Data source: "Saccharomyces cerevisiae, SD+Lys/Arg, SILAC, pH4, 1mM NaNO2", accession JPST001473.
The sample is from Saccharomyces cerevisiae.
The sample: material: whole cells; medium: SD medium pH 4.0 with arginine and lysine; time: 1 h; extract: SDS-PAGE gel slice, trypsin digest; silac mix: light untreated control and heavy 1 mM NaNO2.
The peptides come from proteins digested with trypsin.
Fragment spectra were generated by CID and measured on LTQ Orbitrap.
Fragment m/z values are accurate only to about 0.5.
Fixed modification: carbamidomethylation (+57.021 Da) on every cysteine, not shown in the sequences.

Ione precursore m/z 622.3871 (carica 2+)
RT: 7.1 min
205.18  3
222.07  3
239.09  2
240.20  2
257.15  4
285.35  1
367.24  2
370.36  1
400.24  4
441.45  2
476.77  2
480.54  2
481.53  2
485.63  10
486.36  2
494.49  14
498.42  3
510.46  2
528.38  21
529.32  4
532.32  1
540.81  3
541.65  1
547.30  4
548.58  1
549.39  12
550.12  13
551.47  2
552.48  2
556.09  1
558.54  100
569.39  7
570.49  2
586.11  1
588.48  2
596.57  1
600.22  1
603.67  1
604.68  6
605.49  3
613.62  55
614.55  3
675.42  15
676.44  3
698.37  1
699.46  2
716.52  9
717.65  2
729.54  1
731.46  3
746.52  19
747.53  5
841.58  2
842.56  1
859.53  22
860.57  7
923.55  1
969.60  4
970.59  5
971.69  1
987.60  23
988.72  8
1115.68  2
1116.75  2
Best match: KKQIAFPQRK (prob. 0.99)
Modifications: none
Elemental formula: C57H98N18O13
Error: +2.9 ppm
Explained intensity: 79%
Bonds covered: 7 of 9
Source protein: Large ribosomal subunit protein uL29A (RPL35A, P0CX84)
Neutral mass: 1242.760 Da
Stretches of unproven order: P7-R9
Peak annotations:
y4	528.38
y5	675.42
y6	746.52
y7	859.53
y8	987.60
y8^2+	494.49
y9	1115.68
y9^2+	558.54
b2	257.15
b4	498.42
b5	569.39
b6	716.52
b9^2+	549.39
y8-H2O	969.60
y8-NH3	970.59
b3-H2O	367.24
b5-H2O	551.47
precursor-H2O^2+	613.62
y4 13C	529.32
b5 13C	570.49
y5 13C	676.44
b6 13C	717.65
y6 13C	747.53
y7 13C	860.57
y8-NH3 13C	971.69
y8 13C	988.72
y9 13C	1116.75